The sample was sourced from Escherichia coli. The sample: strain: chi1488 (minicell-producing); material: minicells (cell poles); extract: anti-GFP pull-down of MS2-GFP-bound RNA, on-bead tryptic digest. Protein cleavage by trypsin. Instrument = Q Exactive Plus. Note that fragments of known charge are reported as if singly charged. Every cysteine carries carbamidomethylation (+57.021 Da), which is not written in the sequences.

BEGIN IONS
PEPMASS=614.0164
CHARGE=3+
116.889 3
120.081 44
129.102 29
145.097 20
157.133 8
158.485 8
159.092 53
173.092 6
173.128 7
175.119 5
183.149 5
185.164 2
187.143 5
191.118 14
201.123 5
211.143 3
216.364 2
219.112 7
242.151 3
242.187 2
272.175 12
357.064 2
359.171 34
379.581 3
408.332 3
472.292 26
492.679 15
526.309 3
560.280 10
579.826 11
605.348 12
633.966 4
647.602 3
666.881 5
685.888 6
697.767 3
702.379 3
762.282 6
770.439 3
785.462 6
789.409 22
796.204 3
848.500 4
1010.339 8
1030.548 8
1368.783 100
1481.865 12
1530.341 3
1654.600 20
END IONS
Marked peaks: {"y1": 175.119, "y4": 472.292, "y6": 702.379, "y7": 789.409, "y9": 1030.548, "y10^2": 579.826, "y12": 1368.783, "y13": 1481.865, "b2": 173.092, "b3": 359.171, "a2": 145.097, "int. LS-28": 173.128, "int. IP-28": 183.149, "int. LS": 201.123, "int. IP": 211.143, "int. QL": 242.151, "int. LK": 242.187, "immonium W": 159.092}
Peptide: TAWIPLKQLSTEPSLR, near certain, 99%
Modifications: none | Molecular formula: C84H138N22O24 | Theoretical neutral mass: 1839.0254 Da | Error: +1.1 ppm | Intensity explained: 56% | Backbone bonds with an ion: 9 of 15 | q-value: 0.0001 | Neutral mass: 1839.027 Da | Residues the ladder does not order: T1-A2, P5-L6, Q8-L9, T11-E12, P13-L15